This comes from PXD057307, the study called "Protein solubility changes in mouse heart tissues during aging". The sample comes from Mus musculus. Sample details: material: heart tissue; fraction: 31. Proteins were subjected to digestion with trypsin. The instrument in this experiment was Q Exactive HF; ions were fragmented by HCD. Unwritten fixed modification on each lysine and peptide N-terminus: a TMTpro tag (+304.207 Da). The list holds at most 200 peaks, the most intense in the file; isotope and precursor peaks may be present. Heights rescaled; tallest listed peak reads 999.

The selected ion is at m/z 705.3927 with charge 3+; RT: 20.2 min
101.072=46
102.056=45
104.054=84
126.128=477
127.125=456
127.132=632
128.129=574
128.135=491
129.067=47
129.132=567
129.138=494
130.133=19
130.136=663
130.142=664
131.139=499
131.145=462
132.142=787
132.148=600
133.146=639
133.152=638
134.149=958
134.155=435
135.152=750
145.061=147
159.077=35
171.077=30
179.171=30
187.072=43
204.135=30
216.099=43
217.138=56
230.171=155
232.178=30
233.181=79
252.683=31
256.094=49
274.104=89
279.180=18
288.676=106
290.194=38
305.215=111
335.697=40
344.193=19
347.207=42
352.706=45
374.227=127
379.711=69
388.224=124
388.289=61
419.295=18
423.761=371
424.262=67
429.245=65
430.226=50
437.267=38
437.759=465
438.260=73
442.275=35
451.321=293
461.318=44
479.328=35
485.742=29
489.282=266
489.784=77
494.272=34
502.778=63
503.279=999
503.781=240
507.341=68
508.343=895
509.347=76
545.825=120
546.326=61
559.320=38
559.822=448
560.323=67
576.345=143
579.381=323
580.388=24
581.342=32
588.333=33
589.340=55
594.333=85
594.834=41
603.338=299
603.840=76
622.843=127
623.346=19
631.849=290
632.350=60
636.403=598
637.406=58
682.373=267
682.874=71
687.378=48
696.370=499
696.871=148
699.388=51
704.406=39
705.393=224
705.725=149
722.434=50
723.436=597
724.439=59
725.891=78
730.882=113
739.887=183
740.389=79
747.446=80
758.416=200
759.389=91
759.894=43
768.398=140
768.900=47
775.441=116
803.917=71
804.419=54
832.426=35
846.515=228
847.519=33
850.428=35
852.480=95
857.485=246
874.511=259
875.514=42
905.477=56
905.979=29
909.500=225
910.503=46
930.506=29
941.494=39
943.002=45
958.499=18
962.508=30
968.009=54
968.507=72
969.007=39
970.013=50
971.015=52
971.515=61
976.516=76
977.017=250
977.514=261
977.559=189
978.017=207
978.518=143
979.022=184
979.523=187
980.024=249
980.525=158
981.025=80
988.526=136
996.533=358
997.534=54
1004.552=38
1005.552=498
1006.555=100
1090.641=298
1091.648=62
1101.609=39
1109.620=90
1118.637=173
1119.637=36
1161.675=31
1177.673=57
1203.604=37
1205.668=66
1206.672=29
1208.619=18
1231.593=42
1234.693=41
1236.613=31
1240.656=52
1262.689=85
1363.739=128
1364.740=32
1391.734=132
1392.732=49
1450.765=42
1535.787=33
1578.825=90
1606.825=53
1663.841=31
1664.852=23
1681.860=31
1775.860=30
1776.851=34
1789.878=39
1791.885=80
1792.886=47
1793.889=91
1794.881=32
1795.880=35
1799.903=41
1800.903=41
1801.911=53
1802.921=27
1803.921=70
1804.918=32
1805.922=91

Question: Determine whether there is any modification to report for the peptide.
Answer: No modification to report.

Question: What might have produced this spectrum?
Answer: RDQAVMISGESGAGK
Probability correct: 99%
Alternative assignments: none

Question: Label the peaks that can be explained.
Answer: 101.072: immonium Q; 102.056: immonium E; 104.054: immonium M; 126.128: tag reporter; 127.125: tag reporter; 127.132: tag reporter; 128.129: tag reporter; 128.135: tag reporter; 129.067: GA internal; 129.132: tag reporter; 129.138: tag reporter; 130.133: tag reporter; 130.136: tag reporter; 130.142: tag reporter; 131.139: tag reporter; 131.145: tag reporter; 132.142: tag reporter; 132.148: tag reporter; 133.146: tag reporter; 133.152: tag reporter; 134.149: tag reporter; 134.155: tag reporter; 135.152: tag reporter; 145.061: SG internal; 159.077: GE-CO internal; 187.072: GE internal; 216.099: SGA internal; 256.094: SGE-H2O internal; 274.104: SGE internal; 288.676: b2++; 290.194: y3++; 305.215: intact tag; 344.193: b3-NH3++; 352.706: b3++; 379.711: b4-NH3++; 388.224: b4++; 429.245: b5-NH3++; 437.759: b5++; 438.260: b5++ isotope; 451.321: y1+; 461.318: b1+; 494.272: b6-H2O++; 503.279: b6++; 503.781: b6++ isotope; 508.343: y2+; 509.347: y2+ isotope; 559.320: b2-NH3+; 559.822: b7++; 560.323: b7++ isotope; 576.345: b2+; 579.381: y3+; 580.388: y3+ isotope; 594.333: b8-H2O++; 594.834: b8-H2O++ isotope; 603.338: b8++; 603.840: b8++ isotope; 622.843: b9-H2O++; 623.346: b9-H2O++ isotope; 631.849: b9++; 632.350: b9++ isotope; 636.403: y4+; 637.406: y4+ isotope; 687.378: b3-NH3+; 696.370: b10++; 696.871: b10++ isotope; 699.388: parent-H2O+++; 705.393: parent+++; 705.725: parent+++ isotope; 723.436: y5+; 724.439: y5+ isotope; 730.882: b11-H2O++; 739.887: b11++; 740.389: b11++ isotope; 747.446: a4+; 758.416: b4-NH3+; 759.389: b12-H2O++; 759.894: b12-H2O++ isotope; 768.398: b12++; 768.900: b12++ isotope; 775.441: b4+; 803.917: b13++; 804.419: b13++ isotope; 832.426: b14++; 846.515: a5+; 847.519: a5+ isotope; 852.480: y6+; 857.485: b5-NH3+; 874.511: b5+; 875.514: b5+ isotope; 909.500: y7+; 910.503: y7+ isotope; 977.559: a6+; 988.526: b6-NH3+; 996.533: y8+; 997.534: y8+ isotope; 1005.552: b6+; 1006.555: b6+ isotope; 1090.641: a7+; 1091.648: a7+ isotope; 1101.609: b7-NH3+; 1109.620: y9+; 1118.637: b7+; 1119.637: b7+ isotope; 1177.673: a8+; 1205.668: b8+; 1206.672: b8+ isotope; 1234.693: a9+; 1240.656: y10+; 1262.689: b9+; 1363.739: a10+; 1364.740: a10+ isotope; 1391.734: b10+; 1392.732: b10+ isotope; 1535.787: b12+; 1578.825: a13+; 1606.825: b13+; 1663.841: b14+; 1664.852: b14+ isotope